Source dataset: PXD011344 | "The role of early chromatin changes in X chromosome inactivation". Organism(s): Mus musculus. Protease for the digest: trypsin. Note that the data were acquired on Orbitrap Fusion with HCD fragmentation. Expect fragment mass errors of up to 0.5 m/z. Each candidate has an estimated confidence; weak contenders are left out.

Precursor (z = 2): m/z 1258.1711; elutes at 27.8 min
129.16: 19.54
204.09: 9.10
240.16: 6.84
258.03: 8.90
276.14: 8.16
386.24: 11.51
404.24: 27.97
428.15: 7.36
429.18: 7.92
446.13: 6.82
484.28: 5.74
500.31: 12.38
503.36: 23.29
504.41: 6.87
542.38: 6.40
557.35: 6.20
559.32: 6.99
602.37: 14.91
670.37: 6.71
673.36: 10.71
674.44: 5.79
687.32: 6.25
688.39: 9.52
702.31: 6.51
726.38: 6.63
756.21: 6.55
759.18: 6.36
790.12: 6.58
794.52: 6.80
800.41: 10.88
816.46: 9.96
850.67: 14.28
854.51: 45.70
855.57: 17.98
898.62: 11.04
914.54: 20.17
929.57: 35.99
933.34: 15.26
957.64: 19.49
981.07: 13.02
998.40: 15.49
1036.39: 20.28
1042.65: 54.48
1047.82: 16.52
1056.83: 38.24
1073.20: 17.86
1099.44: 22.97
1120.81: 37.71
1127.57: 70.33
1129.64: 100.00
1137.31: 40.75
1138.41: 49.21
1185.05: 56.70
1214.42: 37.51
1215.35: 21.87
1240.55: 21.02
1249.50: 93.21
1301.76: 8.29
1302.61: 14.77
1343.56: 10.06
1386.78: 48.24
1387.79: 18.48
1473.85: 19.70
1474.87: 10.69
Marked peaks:
ion	m/z
y1-H2O	129.16
y2	276.14
y3-H2O	386.24
y3	404.24
b4	500.31
y4	503.36
y4 13C	504.41
b5	557.35
y5	602.37
b6-H2O	670.37
y6	673.36
y6 13C	674.44
b6	688.39
b7	816.46
y15^2+	850.67
y16^2+	914.54
b8	929.57
b17^2+	957.64
b9	1042.65
b19^2+	1056.83
y19^2+	1073.20
b20^2+	1120.81
y10 or b10	1129.64
y20^2+	1137.31
prec-H2O^2+	1249.50
y12	1386.78
y12 13C	1387.79
y13	1473.85
y13 13C	1474.87
Peptide: IEKEGMQLISEKPETEAVVKEK - 99%
Modified residues: none | Error: +1.0 ppm | Cleavages seen: 14 of 21 | Source protein: Spectrin beta chain, non-erythrocytic 1 (Sptbn1, Q62261) | Position in protein: 1333-1354 | Observed mass: 2514.328 Da | Stretches of unproven order: I1-E2, E11-E16, E21-K22